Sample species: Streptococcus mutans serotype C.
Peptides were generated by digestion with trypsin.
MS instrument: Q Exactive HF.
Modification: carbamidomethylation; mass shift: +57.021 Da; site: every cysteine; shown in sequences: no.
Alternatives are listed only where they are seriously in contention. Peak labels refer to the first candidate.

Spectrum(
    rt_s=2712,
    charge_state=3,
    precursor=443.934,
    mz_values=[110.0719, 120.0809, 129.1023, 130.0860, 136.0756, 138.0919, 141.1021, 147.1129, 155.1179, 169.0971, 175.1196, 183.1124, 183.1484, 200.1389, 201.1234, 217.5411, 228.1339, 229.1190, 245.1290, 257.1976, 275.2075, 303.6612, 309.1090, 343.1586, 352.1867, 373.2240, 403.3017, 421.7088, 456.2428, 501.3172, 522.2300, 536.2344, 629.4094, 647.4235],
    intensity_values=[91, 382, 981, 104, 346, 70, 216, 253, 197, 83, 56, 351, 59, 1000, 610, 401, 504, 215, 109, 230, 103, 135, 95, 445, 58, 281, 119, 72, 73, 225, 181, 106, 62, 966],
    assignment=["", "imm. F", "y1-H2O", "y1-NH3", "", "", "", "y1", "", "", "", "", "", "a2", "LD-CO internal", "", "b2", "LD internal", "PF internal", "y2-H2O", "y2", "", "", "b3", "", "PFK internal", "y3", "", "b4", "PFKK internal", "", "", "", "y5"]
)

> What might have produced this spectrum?
  NLDLNIPFKKK [99%]

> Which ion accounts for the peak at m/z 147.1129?
m/z 147.1129 is y1: the last residue (K), charge 1+.

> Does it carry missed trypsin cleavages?
Missed cleavage count: 2; located after K9 and K10.

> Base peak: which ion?
m/z: 200.1389 | Ion: a2 | Description: the first 2 residues (NL), charge 1+, minus CO

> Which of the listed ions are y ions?
y1, y2, y3 and y5.